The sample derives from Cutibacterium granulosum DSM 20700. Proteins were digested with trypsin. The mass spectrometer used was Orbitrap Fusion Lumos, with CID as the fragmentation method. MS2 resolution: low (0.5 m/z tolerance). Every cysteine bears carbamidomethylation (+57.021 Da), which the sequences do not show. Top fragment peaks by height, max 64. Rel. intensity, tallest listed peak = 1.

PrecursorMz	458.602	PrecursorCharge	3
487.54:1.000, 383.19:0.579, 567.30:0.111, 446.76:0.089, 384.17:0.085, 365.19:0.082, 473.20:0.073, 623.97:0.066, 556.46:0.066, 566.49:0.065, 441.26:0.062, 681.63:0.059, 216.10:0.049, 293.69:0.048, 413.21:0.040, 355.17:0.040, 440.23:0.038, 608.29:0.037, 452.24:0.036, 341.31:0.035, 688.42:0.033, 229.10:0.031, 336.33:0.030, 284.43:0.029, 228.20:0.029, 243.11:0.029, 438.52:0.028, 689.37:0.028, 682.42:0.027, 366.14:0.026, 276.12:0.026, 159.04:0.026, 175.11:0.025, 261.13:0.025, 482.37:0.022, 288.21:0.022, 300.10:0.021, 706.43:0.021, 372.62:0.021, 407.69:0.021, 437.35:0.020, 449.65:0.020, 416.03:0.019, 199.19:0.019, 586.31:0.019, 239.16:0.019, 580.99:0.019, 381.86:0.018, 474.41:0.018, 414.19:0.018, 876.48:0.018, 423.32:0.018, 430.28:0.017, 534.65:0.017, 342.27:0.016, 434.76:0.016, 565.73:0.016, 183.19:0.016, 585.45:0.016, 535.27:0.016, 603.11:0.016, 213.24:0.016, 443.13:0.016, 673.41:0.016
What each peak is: 487.54 is y8^2 | 383.19 is b4-H2O or y3-NH3 | 566.49 is y10^2 | 243.11 is b2 | 175.11 is y1 | 300.10 is b3 | 706.43 is b7-H2O
Proposed sequence: ELGTPLLIHQPR (confidence 0.90)
Modified residues: none | Calculated mass: 1372.7827 Da | Intensity explained: 48% | Source protein: Aldo/keto reductase (L860_07755, A0A9X5R2M4) | Protein positions: 188-199 | Organism: Cutibacterium granulosum | Measured neutral mass: 1372.784 Da | Order not fixed by the main ion series: E1-L2, P5-P11